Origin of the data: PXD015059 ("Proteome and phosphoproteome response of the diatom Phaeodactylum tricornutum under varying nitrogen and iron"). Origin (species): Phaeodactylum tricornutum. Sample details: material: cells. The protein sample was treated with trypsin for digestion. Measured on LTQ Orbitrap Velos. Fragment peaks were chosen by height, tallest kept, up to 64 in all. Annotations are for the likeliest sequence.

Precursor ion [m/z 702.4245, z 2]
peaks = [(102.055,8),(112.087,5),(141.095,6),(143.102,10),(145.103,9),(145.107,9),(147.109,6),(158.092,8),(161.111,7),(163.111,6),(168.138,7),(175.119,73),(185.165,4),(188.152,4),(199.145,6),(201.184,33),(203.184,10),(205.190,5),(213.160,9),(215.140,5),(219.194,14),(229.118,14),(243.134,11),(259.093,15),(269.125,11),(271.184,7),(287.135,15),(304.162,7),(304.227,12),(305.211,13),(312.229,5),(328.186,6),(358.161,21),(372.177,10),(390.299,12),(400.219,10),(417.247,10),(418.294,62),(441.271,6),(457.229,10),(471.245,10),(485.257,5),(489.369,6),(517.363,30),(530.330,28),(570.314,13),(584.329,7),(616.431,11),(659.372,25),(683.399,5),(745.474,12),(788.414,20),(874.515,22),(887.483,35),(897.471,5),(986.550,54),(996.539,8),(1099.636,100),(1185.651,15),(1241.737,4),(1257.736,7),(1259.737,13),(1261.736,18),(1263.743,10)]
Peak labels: y1 175.119 | y2 304.162 | y3 417.247 | y4 530.330 | y5 659.372 | y6 788.414 | y7 887.483 | y8 986.550 | b1 418.294 | b2 517.363 | b3 616.431 | b4 745.474 | b5 874.515 | y1-NH3 158.092 | y2-NH3 287.135 | y3-NH3 400.219 | a1 390.299 | a2 489.369 | int(VV) 199.145 | int(EL-CO) 215.140 | int(VE) 229.118 | int(EL) 243.134 | int(EE) 259.093 | int(VVE) 328.186 | int(VEE) 358.161 | int(EEL) 372.177 | int(VVEE) 457.229 | int(VEEL) 471.245 | int(EELL) 485.257 | imm(E) 102.055 | imm(R-NH3) 112.087 | intact tag 305.211
Possible peptides:
- (+304.21)-LVVEELLER: secure
Formula: C56[13C]7H110N15[15N]O19
Precursor error: +0.4 ppm
Share of listed intensity explained: 60%
Bonds covered: 8 of 8
Protein match: NAD(P)-binding domain-containing protein (PTTT1_LOCUS2834, A0A8J9WZL5)
Observed mass: 1402.834 Da